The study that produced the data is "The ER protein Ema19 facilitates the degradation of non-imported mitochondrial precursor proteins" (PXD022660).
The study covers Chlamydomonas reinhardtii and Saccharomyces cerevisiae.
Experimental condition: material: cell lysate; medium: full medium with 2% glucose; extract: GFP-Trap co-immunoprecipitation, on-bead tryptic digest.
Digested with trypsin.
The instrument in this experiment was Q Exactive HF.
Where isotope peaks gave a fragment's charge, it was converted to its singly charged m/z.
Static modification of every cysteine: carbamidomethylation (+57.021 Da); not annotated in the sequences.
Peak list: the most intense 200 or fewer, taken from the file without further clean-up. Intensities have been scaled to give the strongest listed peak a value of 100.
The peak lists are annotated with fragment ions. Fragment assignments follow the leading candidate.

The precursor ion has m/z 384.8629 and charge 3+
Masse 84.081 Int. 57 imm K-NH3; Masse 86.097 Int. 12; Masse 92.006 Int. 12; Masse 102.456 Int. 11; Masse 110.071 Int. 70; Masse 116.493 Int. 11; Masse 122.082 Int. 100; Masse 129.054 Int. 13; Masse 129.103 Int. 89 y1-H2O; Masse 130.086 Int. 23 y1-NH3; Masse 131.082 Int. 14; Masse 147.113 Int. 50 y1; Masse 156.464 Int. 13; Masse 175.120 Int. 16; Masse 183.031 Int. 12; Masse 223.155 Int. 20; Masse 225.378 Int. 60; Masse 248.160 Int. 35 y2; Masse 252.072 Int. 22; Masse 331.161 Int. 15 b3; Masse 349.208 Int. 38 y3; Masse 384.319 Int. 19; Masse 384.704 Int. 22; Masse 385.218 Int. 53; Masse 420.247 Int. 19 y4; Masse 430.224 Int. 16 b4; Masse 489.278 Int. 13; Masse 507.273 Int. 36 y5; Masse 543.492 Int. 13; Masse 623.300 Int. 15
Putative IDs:
  SKDVTDSATTK: 0.99
Modified residues: none
Monoisotopic mass: 1151.5670 Da
Precursor error: -0.1 ppm
Backbone bonds with an ion: 7 of 10
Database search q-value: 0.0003
Protein match: Suppressor protein STM1 (STM1, P39015)
Measured neutral mass: 1151.567 Da
Stretches of unproven order: S1-D3, T5-D6